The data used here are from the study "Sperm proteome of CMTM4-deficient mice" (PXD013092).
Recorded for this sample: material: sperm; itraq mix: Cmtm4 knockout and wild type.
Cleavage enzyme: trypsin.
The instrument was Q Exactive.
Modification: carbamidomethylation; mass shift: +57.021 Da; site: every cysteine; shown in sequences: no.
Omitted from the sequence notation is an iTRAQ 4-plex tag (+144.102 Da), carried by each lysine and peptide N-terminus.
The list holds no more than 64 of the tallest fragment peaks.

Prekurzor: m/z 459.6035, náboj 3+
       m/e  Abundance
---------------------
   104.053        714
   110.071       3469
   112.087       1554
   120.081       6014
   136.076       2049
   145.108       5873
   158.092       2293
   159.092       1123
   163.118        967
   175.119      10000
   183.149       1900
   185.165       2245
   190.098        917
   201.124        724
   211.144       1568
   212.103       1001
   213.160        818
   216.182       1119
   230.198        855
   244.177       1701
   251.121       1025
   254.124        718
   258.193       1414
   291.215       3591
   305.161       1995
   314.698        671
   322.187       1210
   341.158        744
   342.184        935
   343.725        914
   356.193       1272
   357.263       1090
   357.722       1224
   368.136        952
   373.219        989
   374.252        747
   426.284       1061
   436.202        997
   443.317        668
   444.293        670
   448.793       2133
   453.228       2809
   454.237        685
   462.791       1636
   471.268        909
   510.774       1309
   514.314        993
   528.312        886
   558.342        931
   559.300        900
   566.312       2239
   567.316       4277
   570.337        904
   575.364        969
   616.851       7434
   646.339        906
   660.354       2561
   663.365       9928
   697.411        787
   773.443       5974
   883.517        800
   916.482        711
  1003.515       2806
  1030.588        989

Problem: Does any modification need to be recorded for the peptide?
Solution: Modifications to report: none.

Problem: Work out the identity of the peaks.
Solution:
* 104.053 = imm(M)
* 112.087 = imm(R-NH3)
* 120.081 = imm(F)
* 145.108 = tag ion
* 158.092 = y1-NH3
* 175.119 = y1
* 183.149 = internal PI-CO
* 201.124 = internal LS
* 211.144 = internal PI
* 216.182 = a1
* 244.177 = b1
* 305.161 = y2-NH3
* 322.187 = y2
* 342.184 = internal PIM
* 357.263 = b2
* 357.722 = b5 2+
* 426.284 = b3-H2O
* 436.202 = y3-NH3
* 444.293 = b3
* 453.228 = y3
* 462.791 = b7 2+
* 471.268 = internal LSNR
* 510.774 = y8 2+
* 528.312 = b8 2+
* 558.342 = b4
* 566.312 = y4
* 567.316 = y9 2+
* 646.339 = y5-NH3
* 663.365 = y5
* 697.411 = b5-NH3
* 916.482 = y7-NH3
* 1003.515 = y8-NH3

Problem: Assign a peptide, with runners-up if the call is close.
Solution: VLSNRPIMFR, probability 0.99

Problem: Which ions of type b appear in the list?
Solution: b1, b2, b3, b4, b5, b7 and b8.

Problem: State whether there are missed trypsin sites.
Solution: None present.

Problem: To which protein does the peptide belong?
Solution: Ras GTPase-activating protein-binding protein 1 (G3bp1, P97855), residues 392 to 401.